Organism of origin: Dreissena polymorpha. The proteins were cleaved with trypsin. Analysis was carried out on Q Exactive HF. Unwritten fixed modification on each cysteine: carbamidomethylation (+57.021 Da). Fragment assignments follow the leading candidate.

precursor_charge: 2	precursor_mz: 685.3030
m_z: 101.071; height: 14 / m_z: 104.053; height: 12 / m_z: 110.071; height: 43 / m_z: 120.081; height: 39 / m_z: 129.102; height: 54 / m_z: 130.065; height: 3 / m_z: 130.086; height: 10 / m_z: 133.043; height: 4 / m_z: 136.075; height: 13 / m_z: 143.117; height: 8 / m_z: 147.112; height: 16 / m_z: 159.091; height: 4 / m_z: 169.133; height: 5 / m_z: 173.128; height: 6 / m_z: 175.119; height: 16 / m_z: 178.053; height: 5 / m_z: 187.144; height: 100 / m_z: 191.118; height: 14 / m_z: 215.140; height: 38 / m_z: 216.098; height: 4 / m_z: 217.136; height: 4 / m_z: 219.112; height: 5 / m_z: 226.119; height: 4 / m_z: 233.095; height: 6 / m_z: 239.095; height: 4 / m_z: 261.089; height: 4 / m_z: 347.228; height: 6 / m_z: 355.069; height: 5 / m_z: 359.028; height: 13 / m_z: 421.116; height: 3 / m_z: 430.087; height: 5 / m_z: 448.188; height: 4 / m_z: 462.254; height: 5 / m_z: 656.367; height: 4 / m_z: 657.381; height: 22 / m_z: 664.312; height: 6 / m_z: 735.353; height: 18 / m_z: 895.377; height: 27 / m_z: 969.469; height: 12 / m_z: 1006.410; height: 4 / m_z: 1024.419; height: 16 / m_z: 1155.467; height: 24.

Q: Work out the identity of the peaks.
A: 187.144 (a2), 129.102 (y1-18), 215.140 (b2), 895.377 (y8), 1155.467 (y10), 735.353 (y7), 147.112 (y1), 1024.419 (y9), 104.053 (immonium M), 130.086 (y1-17), 233.095 (int ME-28), 347.228 (y3), 664.312 (y6), 462.254 (y4), 1006.410 (y9-18), 448.188 (y8^2+), 261.089 (int ME), 133.043 (immonium C(cam)), 421.116 (int MEC)

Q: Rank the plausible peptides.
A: TIMECASDDSIK [0.99]

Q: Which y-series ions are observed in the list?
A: y1, y3, y4, y6, y7, y8, y9 and y10.